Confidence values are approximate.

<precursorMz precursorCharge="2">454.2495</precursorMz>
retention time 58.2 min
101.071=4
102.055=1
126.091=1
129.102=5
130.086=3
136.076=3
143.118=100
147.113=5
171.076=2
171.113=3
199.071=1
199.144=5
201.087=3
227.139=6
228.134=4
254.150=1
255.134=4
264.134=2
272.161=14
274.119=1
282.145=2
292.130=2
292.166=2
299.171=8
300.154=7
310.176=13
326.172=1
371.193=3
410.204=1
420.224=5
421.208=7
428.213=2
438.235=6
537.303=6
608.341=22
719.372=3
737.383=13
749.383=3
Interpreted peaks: y(1) +K (147.113); y(2) +Y (310.176); y(3) +Q (438.235); y(4) +V (537.303); y(5) +A (608.341); y(6) +E (737.383); b(1) +(cam)-L (171.113); b(2) +E (300.154); b(3) +A (371.193); y(1)-H2O (129.102); y(1)-NH3 (130.086); y(2)-H2O (292.166); y(3)-H2O (420.224); y(3)-NH3 (421.208); y(6)-H2O (719.372); b(2)-H2O (282.145); a(1) (143.118); a(2) (272.161); internal EA (201.087); internal VQ (228.134); internal QY-CO (264.134); internal QY (292.130); internal AVQ (299.171); internal EAVQ (428.213); immonium Q (101.071); immonium E (102.055); immonium Y (136.076)
Hits:
1. (cam)-LEAVQYK: probable
Modified residues: carbamidomethylation on the N-terminus
Elemental formula: C41H66N10O13
Calculated monoisotopic mass: 906.4811 Da
Precursor mass error: +3.7 ppm
Matched intensity: 90%
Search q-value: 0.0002
Protein match: Cystatin-A (CSTA, P01040)
Organism: Homo sapiens
Measured neutral mass: 906.484 Da
Order not fixed by the main ion series: none

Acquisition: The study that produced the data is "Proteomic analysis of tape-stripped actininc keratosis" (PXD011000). Sample origin: Homo sapiens. Tape-stripped stratum corneum; RapiGest extraction with sonication and heating, TCEP reduction, iodoacetamide alkylation, trypsin digestion, Oasis HLB desalting; label-free LC-MS/MS on Q Exactive. The sample: material: skin stratum corneum (tape strip); clinical group: normal skin. Proteolytic enzyme: trypsin. Which instrument and fragmentation? Q Exactive and HCD.